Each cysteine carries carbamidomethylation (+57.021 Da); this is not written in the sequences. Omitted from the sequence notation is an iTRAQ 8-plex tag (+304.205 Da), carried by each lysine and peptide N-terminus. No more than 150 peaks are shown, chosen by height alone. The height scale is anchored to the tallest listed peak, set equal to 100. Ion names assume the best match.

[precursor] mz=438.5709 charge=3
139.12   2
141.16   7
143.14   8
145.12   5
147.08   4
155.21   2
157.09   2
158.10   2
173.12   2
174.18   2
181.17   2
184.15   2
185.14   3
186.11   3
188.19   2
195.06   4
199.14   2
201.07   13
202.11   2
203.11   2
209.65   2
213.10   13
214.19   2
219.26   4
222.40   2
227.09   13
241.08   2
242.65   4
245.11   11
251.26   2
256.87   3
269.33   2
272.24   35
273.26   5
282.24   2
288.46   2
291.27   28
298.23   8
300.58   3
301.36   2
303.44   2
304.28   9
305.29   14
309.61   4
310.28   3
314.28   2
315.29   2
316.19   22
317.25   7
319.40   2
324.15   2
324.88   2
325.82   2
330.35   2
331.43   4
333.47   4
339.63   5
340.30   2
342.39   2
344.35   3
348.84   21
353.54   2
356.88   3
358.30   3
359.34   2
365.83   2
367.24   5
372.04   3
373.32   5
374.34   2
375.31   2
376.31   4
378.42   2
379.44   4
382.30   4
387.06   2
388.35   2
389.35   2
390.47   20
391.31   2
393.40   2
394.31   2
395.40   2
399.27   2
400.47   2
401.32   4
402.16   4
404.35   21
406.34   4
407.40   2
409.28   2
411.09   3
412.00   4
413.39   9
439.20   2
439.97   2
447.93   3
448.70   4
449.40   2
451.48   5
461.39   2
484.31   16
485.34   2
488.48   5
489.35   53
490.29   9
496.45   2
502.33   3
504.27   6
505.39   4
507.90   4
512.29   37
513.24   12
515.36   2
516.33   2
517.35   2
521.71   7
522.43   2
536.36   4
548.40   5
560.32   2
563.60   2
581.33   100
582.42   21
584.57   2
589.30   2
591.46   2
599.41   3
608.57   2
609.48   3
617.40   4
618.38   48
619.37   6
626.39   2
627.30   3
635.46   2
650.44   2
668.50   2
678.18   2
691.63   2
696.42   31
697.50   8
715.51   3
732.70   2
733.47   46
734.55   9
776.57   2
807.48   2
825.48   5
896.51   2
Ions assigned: -
Proposed peptides: unassigned
Measured neutral mass: 1312.691 Da

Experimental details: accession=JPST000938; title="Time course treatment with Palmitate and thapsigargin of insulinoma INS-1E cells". Source species: Rattus rattus. Experimental condition: material: INS-1E insulinoma cells; strain: INS-1E. Peptides were produced with trypsin as the protease. Spectra were acquired by CID fragmentation; the instrument was LTQ Orbitrap Velos. MS2 resolution: low (0.5 m/z tolerance).